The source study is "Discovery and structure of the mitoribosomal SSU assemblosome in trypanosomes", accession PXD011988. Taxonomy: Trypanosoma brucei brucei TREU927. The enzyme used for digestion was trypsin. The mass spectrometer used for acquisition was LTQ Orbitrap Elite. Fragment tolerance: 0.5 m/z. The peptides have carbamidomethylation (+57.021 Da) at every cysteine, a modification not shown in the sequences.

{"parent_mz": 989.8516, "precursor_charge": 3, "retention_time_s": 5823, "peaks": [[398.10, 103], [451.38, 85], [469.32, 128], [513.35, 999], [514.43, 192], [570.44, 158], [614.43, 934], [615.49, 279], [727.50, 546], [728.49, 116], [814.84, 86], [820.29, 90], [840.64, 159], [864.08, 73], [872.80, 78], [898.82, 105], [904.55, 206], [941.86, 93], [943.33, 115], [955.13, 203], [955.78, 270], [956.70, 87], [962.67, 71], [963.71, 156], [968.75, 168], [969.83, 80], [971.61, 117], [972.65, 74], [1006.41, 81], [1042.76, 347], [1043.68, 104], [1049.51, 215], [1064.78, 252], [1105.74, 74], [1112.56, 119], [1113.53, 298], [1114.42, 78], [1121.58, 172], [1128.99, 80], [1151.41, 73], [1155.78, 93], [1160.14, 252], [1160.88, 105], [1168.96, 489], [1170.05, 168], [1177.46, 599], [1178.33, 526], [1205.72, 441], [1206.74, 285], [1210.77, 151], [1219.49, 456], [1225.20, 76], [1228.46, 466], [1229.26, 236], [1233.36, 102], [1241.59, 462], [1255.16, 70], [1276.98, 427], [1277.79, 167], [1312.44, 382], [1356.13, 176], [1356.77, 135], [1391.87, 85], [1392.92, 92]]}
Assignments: none made
Sequence: unidentified